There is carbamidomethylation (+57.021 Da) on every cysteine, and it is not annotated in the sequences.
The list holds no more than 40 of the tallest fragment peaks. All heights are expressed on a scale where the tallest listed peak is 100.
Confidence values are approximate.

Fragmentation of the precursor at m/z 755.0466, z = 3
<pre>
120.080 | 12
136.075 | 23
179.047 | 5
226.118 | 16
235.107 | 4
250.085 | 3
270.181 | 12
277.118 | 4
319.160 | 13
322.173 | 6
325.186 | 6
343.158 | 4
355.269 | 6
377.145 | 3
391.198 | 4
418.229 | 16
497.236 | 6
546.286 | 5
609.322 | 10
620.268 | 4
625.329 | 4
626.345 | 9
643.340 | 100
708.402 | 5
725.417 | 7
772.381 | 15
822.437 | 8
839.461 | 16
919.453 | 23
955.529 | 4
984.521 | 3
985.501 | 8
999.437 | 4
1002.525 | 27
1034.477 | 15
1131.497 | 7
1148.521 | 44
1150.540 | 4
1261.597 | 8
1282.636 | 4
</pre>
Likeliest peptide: VGLIENVNYLNDFEPQVGDK (almost certain, 99%)
Mods: none; Monoisotopic mass: 2262.1168 Da; Share of listed intensity explained: 91%; Bonds covered: 13 of 19; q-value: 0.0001; Protein match: Phosphoribosylformylglycinamidine synthase subunit PurL (purL, P65900); Position in protein: 554-573; Precursor neutral mass: 2262.118 Da; Specificity: one end was not made by the enzyme; Order not shown by the fragments: V1-L3, I4-N6, G18-K20
Assigned peaks: 120.080: imm. F, 136.075: imm. Y, 226.118: int PQ, 270.181: b3, 277.118: int FE, 319.160: y3, 322.173: y6++, 325.186: int PQV, 343.158: int ENV, 377.145: int NDF, 391.198: int NYL, 418.229: y4, 497.236: int PQVGD, 546.286: y5, 609.322: b6-NH3, 625.329: y6-H2O, 626.345: b6, 643.340: y6, 725.417: b7, 772.381: y7, 822.437: b8-NH3, 839.461: b8, 919.453: y8, 984.521: b9-H2O, 985.501: b9-NH3, 1002.525: b9, 1034.477: y9, 1131.497: y10-NH3, 1148.521: y10, 1261.597: y11

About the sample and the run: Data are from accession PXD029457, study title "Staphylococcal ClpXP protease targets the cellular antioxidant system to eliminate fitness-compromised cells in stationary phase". Species of origin: Staphylococcus aureus. Protease used: trypsin. Instrument for these spectra: Orbitrap Fusion Lumos.